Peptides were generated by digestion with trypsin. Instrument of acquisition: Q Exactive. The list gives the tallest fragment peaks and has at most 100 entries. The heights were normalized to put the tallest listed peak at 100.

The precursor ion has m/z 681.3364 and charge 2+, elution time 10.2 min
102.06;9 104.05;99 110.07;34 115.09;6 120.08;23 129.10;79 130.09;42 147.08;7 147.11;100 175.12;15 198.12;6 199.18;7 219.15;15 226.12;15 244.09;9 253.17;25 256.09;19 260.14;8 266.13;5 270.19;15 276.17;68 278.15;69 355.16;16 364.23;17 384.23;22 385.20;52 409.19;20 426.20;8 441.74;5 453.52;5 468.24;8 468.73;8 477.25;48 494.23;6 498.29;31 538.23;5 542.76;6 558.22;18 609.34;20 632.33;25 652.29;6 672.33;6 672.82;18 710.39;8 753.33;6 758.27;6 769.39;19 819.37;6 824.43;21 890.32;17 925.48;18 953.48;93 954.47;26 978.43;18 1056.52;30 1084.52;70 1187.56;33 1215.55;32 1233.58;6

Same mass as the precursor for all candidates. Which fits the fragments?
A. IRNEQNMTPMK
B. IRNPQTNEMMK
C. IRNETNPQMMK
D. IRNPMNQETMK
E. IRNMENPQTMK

Answer: B, IRNPQTNEMMK.

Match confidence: 99%
Fragment matches: 147.11 = y1, 104.05 = imm(M), 953.48 = b8, 129.10 = y1-H2O, 1084.52 = b9, 278.15 = y2, 477.25 = b8^2, 130.09 = y1-NH3, 1187.56 = a10, 1215.55 = b10, 1056.52 = a9, 253.17 = b2-NH3, 384.23 = b3, 824.43 = b7, 609.34 = b5, 409.19 = y3, 925.48 = a8, 978.43 = y8, 672.82 = precursor-NH3^2, 270.19 = b2, 226.12 = internal-PQ, 102.06 = imm(E), 244.09 = internal-NE, 468.73 = b8-NH3^2, 468.24 = b8-H2O^2, 260.14 = y2-H2O, 710.39 = b6, 198.12 = internal-PQ-CO, 672.33 = precursor-H2O^2, 753.33 = y6, 542.76 = b9^2, 652.29 = y5, 538.23 = y4